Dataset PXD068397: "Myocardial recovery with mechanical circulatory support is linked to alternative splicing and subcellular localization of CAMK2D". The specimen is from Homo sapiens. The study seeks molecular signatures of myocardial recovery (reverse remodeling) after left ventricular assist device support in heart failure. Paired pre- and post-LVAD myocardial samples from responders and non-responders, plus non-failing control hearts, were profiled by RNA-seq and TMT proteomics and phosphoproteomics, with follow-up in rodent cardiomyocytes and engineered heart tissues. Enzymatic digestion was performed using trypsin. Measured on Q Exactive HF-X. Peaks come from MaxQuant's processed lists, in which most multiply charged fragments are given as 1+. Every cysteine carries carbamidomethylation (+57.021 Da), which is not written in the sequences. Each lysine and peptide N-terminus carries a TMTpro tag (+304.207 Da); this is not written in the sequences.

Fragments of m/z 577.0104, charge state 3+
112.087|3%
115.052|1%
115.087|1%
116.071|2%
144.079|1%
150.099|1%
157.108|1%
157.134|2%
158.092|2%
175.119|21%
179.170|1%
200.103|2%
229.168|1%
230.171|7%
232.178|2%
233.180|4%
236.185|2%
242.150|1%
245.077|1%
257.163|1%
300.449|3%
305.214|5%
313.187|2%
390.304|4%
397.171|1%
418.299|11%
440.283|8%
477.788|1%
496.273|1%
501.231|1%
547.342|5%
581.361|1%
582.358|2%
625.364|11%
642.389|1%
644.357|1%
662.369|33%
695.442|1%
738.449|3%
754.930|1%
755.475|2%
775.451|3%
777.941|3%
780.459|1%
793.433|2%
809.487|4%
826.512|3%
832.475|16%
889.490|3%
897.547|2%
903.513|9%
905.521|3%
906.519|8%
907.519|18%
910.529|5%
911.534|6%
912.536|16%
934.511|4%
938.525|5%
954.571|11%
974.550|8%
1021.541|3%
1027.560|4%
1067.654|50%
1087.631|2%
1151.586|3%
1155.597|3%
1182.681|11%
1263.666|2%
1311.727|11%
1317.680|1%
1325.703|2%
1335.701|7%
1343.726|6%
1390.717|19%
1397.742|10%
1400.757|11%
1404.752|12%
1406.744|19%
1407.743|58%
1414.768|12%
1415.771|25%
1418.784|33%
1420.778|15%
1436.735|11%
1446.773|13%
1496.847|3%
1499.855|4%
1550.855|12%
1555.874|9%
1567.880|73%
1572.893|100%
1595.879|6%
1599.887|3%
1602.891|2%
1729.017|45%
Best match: EIDLM[Oxidation]SLKR - fair / IEDLM[Oxidation]SLKR - speculative
Identified fragments (best match): 112.087 (imm R-NH3); 157.108 (y(1)-H2O); 158.092 (y(1)-NH3); 175.119 (y(1)); 305.214 (cleaved tag); 477.788 (y(5)++); 547.342 (b(2)); 644.357 (b(3)-H2O); 662.369 (b(3)); 775.451 (b(4)); 954.571 (y(5)); 1067.654 (y(6)); 1182.681 (y(7)); 1729.017 (precursor)